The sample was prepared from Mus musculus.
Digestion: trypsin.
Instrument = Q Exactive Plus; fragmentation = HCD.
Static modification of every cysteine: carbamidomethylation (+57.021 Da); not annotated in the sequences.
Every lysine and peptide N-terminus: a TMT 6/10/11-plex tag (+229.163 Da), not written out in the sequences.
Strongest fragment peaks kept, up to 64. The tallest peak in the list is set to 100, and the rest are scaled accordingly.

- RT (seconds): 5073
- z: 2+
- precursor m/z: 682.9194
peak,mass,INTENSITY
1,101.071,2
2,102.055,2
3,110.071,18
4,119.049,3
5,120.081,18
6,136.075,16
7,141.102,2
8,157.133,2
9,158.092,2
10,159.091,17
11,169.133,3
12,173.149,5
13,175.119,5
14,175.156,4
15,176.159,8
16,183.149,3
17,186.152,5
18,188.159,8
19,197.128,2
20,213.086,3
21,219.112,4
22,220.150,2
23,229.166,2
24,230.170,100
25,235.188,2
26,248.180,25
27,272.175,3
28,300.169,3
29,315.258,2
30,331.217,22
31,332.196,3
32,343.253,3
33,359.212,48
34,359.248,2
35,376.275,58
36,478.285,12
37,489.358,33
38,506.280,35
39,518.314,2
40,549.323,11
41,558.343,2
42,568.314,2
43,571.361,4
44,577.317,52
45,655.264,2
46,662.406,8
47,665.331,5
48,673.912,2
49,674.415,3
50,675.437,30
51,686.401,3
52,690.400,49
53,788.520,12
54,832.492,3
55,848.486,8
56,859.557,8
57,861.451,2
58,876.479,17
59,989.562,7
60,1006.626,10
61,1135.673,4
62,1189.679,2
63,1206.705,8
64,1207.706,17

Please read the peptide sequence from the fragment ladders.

The precursor ion at m/z 682.9194 carries charge 2+, so its neutral mass is 1363.824 Da.

y series, C-terminal end first, starting from the mass of water plus a proton (19.018):
y1 376.275: +357.257 = K(+229.16)
y2 489.358: +113.083 = L/I
y3 675.437: +186.079 = W
y4 788.520: +113.083 = L/I
y5 859.557: +71.037 = A
y6 1006.626: +147.069 = F
From the last y ion to the whole peptide (MH+): 358.21 = E with the terminal +229.16

We read the b series from the N-terminus, starting from a proton (1.007):
b1 359.212: +358.205 = E with the terminal +229.16
b2 506.280: +147.068 = F
b3 577.317: +71.037 = A
b4 690.400: +113.083 = L/I
b5 876.479: +186.079 = W
b6 989.562: +113.083 = L/I
Interval from the last b ion to the full peptide (MH+ less H2O): 357.26 = K(+229.16)

We match the spectrum to EFALWLK, calculated mass 1363.827 Da. Telling L from I takes more than these masses.

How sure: 99%
Peak assignments: y1 (376.28), y2 (489.36), y3 (675.44), y4 (788.52), y5 (859.56), y6 (1006.63), b1 (359.21), b2 (506.28), b3 (577.32), b4 (690.40), b5 (876.48), b6 (989.56), y1-17 (359.25), a1 (331.22), a2 (478.29), a3 (549.32), a4 (662.41), a5 (848.49), precursor-18^2 (673.91), int(FA) (219.11), int(LW-28) (272.18), int(LW) (300.17), int(FAL) (332.20), immonium E (102.06), immonium F (120.08), immonium W (159.09), intact tag (230.17), precursor-18^2 M+1 (674.42)